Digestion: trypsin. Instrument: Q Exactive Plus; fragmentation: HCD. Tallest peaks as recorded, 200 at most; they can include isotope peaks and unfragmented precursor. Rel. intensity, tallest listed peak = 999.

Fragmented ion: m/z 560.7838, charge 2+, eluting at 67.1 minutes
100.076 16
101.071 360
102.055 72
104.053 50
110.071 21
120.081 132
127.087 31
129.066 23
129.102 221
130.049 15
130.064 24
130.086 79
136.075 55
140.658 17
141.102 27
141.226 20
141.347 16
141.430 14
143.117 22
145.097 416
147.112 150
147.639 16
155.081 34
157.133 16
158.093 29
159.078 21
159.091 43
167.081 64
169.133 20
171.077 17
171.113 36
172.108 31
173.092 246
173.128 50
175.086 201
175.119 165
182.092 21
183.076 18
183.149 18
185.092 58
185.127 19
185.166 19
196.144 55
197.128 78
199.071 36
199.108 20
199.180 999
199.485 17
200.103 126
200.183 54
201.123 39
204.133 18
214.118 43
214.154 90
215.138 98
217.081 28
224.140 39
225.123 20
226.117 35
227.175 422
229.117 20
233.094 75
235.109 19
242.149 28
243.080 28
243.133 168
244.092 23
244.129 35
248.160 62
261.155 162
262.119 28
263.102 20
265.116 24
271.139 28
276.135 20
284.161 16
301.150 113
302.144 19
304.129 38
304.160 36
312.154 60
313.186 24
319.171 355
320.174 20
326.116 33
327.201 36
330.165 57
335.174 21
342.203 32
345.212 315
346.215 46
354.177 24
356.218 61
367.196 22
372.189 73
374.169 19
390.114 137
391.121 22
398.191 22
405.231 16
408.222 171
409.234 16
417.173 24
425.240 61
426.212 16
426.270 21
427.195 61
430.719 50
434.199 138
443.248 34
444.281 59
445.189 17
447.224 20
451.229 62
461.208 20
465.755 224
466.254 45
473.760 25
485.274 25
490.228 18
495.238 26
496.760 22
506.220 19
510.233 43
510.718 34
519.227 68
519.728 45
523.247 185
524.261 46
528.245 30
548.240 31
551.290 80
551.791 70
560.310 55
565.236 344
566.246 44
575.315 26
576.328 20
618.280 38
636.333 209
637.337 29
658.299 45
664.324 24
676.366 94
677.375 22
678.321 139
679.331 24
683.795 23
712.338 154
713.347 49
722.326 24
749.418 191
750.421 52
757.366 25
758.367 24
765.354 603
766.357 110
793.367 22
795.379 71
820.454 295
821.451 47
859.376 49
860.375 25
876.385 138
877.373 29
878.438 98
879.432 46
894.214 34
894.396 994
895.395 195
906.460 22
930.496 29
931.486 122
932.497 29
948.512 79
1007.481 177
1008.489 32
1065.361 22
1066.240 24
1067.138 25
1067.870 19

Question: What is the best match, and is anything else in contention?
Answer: LLESIMDGSR
ID confidence: 0.90

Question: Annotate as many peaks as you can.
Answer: 102.055 [immonium E] | 104.053 [immonium M] | 158.093 [y1-NH3] | 175.119 [y1] | 199.180 [a2] | 200.183 [a2+i] | 227.175 [b2] | 302.144 [y3-NH3] | 312.154 [internal LES-H2O] | 319.171 [y3] | 320.174 [y3+i] | 330.165 [internal LES] | 356.218 [b3] | 417.173 [y4-NH3] | 425.240 [b4-H2O] | 434.199 [y4] | 443.248 [b4] | 461.208 [internal ESIM] | 495.238 [y9-H2O²⁺] | 565.236 [y5] | 678.321 [y6] | 765.354 [y7] | 766.357 [y7+i] | 876.385 [y8-H2O] | 877.373 [y8-NH3] | 894.396 [y8] | 895.395 [y8+i] | 1007.481 [y9] | 1008.489 [y9+i]

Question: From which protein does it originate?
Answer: RNA helicase (AXG93_1440s1000, A0A176W1V5), residues 459 to 468; it is shared, with other genes numbering 1.

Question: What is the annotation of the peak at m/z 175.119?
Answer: Ion y1 is the peak at m/z 175.119: the last residue (R), charge 1+.